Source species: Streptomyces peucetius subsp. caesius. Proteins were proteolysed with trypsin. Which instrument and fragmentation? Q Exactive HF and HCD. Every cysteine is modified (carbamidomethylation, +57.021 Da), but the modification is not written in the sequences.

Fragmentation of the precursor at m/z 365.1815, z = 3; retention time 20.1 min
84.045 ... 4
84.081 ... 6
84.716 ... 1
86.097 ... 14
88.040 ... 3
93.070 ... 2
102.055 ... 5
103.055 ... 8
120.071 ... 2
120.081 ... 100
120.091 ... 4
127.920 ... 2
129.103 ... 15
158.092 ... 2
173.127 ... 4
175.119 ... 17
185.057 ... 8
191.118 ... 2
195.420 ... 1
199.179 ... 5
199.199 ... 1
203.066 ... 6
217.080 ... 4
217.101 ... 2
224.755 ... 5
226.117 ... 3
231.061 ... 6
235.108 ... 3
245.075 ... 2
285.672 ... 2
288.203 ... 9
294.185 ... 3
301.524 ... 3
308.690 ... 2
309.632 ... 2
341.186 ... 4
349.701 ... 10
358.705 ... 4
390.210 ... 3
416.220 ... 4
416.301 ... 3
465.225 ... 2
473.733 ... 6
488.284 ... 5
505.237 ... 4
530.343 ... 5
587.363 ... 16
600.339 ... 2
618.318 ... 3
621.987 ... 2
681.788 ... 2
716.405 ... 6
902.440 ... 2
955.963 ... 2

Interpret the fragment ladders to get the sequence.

For precursor m/z 365.1815 and charge 3+: neutral mass 1092.523 Da.

y ladder as read from the C-terminus, with water plus a proton (19.018) as the base:
y1 175.119: +156.101 = R
y2 288.203: +113.084 = L/I
y3 416.301: +128.098 = K
y4 530.343: +114.042 = N
y5 587.363: +57.020 = G
y6 716.405: +129.042 = E
Step from the last y ion to MH+: 377.12 = residues left unassigned

The steps fix {377.12}EGNKLR, where a mass stands for residues that they leave open. Mass does not tell L from I, so L stands for either.

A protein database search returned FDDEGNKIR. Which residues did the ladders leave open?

FDD accounts for the 377.12 gap (calc. 377.122).
Whole peptide: calculated 1092.520 Da, measured 1092.523.

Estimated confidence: high, 99%
Matched peaks:
* 84.045 = imm. E-H2O
* 84.081 = imm. K-NH3
* 86.097 = imm. L/I
* 88.040 = imm. D
* 102.055 = imm. E
* 120.081 = imm. F
* 158.092 = y1-NH3
* 175.119 = y1
* 203.066 = int DD-CO
* 231.061 = int DD
* 235.108 = a2
* 245.075 = int DE
* 285.672 = y5-NH3^2+
* 288.203 = y2
* 294.185 = y5^2+
* 349.701 = y6-H2O^2+
* 358.705 = y6^2+
* 416.220 = y7^2+
* 416.301 = y3
* 465.225 = y8-NH3^2+
* 473.733 = y8^2+
* 530.343 = y4
* 587.363 = y5
* 716.405 = y6